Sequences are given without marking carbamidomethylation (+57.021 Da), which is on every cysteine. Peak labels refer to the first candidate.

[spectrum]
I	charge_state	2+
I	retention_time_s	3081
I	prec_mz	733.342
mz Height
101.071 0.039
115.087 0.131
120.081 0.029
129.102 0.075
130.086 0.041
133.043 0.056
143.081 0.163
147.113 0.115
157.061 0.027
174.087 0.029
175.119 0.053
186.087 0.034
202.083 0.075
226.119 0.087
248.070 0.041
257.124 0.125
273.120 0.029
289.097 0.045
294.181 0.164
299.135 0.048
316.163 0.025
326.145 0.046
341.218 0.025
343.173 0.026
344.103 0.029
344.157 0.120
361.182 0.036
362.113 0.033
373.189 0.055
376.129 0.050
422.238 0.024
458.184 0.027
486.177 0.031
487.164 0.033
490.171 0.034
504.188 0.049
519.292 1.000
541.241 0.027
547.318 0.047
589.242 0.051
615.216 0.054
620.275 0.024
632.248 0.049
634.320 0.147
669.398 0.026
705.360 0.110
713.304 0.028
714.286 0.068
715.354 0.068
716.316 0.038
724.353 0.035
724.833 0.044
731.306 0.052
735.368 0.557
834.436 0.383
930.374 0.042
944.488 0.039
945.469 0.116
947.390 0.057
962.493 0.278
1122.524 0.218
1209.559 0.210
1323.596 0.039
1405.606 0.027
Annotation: 147.11 -> y1, 294.18 -> y2, 422.24 -> y3, 519.29 -> y4, 634.32 -> y5, 735.37 -> y6, 834.44 -> y7, 962.49 -> y8, 1122.52 -> y9, 1209.56 -> y10, 1323.60 -> y11, 143.08 -> b2, 257.12 -> b3, 344.16 -> b4, 504.19 -> b5, 632.25 -> b6, 947.39 -> b9, 129.10 -> y1-H2O, 130.09 -> y1-NH3, 944.49 -> y8-H2O, 945.47 -> y8-NH3, 326.15 -> b4-H2O, 486.18 -> b5-H2O, 487.16 -> b5-NH3, 615.22 -> b6-NH3, 713.30 -> b7-H2O, 714.29 -> b7-NH3, 115.09 -> a2, 316.16 -> a4, 724.83 -> precursor-NH3^2, 174.09 -> internal-NS-CO, 186.09 -> internal-AN, 202.08 -> internal-NS, 226.12 -> internal-PQ, 248.07 -> internal-SC, 273.12 -> internal-ANS, 289.10 -> internal-CQ, 344.10 -> internal-NSC-H2O, 362.11 -> internal-NSC, 373.19 -> internal-PQF, 376.13 -> internal-SCQ, 490.17 -> internal-NSCQ, 101.07 -> imm. Q, 120.08 -> imm. F, 133.04 -> imm. C(cam)
Peptide matches:
1. AANSCQVTDPQFK, probability 0.99
Mods: only the fixed ones; Monoisotopic mass: 1464.6667 Da; Explained intensity: 87%; Bonds covered: 11 of 12; Precursor neutral mass: 1464.669 Da

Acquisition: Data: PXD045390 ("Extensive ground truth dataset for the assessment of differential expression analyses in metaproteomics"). The protease used was trypsin. Measured on Orbitrap Exploris 480 (HCD).